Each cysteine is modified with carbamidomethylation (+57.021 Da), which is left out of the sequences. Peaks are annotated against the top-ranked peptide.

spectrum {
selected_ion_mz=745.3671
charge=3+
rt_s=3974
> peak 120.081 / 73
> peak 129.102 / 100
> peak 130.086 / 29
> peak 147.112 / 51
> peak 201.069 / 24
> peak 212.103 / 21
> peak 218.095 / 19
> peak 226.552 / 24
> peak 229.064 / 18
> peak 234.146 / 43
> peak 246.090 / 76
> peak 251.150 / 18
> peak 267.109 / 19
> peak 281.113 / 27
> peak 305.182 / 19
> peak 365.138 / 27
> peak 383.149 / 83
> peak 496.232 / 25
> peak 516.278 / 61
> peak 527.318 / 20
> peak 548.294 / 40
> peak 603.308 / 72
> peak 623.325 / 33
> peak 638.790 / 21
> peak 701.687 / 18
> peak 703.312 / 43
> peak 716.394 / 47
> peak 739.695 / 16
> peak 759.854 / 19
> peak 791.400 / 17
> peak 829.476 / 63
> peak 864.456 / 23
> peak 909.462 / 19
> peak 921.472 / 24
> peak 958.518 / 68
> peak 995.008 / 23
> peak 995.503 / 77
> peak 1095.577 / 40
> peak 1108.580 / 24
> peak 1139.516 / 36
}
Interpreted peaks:
* 120.081 = imm(F)
* 129.102 = y1-H2O
* 130.086 = y1-NH3
* 147.112 = y1
* 212.103 = int(PN)
* 218.095 = a2
* 229.064 = b2-NH3
* 234.146 = y2
* 246.090 = b2
* 267.109 = int(HE)
* 305.182 = y3
* 516.278 = y5
* 548.294 = y10(2+)
* 603.308 = y6
* 638.790 = b10(2+)
* 701.687 = y18(3+)
* 703.312 = b11(2+)
* 716.394 = y7
* 739.695 = p-NH3(3+)
* 759.854 = b12(2+)
* 791.400 = y14-NH3(2+)
* 829.476 = y8
* 921.472 = y16(2+)
* 958.518 = y9
* 995.008 = y17(2+)
* 1095.577 = y10
* 1139.516 = b9
Ranked matches:
1) MNFDKQEFVHELISPNASK: 99%
Calculated monoisotopic mass: 2233.0838 Da; Precursor error: -1.9 ppm; Share of listed intensity explained: 72%; Cleavages seen: 12 of 18; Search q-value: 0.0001; Measured neutral mass: 2233.079 Da

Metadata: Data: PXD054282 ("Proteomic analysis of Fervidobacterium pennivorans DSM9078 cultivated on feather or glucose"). Source species: Fervidobacterium pennivorans DSM 9078. Recorded for this sample: strain: DSM 9078; genome: CP003260. The proteins were cleaved with trypsin. The experiment used Orbitrap Exploris 480 as its mass spectrometer.